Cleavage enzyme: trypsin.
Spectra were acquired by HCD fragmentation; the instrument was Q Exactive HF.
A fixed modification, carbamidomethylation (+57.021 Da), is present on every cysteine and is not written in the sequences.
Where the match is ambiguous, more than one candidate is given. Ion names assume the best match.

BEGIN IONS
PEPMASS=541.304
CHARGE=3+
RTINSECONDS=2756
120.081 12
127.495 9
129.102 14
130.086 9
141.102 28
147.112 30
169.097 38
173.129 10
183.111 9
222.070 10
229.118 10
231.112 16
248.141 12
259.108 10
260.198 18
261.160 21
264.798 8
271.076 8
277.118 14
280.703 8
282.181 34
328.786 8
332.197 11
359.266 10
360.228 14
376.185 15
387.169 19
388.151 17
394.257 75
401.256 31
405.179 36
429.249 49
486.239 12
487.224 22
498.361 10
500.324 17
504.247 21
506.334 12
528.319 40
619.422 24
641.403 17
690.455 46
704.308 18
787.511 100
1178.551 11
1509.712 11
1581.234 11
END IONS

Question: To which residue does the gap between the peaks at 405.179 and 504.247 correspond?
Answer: Taking the difference yields 99.068, in agreement with valine (V), residue mass 99.068.

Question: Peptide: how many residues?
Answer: Residues: 14.

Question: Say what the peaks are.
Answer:
ion	m/z
F immonium	120.081
y1-H2O	129.102
y1-NH3	130.086
int PA-CO	141.102
y1	147.112
int PA	169.097
int EV	229.118
a2	248.141
b2-NH3	259.108
y2	260.198
int LF	261.160
int FE	277.118
int IPA	282.181
int ALF	332.197
y3	359.266
int LFV	360.228
int FEV	376.185
b3-H2O	387.169
b3-NH3	388.151
y7²⁺	394.257
b3	405.179
int PALF	429.249
b4-H2O	486.239
b4-NH3	487.224
b4	504.247
y4	506.334
int PALFV	528.319
y5	619.422
int PALFVL	641.403
y6	690.455
b6-H2O	704.308
y7	787.511

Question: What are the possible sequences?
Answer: QFEVMSIPALFVLK [firm]

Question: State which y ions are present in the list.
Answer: y1, y2, y3, y4, y5, y6 and y7.

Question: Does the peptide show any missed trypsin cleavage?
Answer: No.

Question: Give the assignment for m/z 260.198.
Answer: The ion y2 accounts for m/z 260.198: the last 2 residues (LK), charge 1+.